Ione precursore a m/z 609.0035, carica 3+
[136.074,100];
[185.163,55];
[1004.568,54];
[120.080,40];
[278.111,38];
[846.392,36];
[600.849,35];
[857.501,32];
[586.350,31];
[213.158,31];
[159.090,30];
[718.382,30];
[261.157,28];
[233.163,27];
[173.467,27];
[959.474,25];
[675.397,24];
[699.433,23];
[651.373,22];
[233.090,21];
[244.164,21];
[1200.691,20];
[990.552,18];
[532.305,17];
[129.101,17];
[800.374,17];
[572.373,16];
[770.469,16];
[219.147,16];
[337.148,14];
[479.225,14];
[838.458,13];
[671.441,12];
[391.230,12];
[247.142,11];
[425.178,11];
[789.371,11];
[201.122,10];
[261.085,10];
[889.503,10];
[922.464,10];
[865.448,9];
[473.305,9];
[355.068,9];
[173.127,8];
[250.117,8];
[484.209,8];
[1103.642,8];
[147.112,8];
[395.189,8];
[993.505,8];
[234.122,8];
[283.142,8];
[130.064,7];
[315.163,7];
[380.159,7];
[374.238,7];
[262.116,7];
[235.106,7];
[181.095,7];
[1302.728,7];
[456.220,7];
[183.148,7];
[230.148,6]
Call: YNFVTPLTSMVVTKPK (99%)
Molecular formula: C85H137N19O23S
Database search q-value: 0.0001
Order not fixed by the main ion series: Y1-N2, S9-M10, T13-K14
Peak labels: F immonium = 120.08, y1-H2O = 129.10, Y immonium = 136.07, y1 = 147.11, y2 = 244.16, a2 = 250.12, b2-NH3 = 261.09, b2 = 278.11, b3 = 425.18, y4 = 473.31, y5 = 572.37, y11++ = 600.85, y12++ = 651.37, y6 = 671.44, y8 = 889.50, y9 = 990.55, y10 = 1103.64, y11 = 1200.69

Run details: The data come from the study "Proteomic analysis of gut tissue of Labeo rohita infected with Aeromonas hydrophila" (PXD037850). Sample organism: Labeo rohita. Experimental condition: material: intestine tissue; treatment: vehicle (PBS injection); time: 48 hours post infection. Proteolytic enzyme: trypsin. Measured on Orbitrap Fusion (HCD).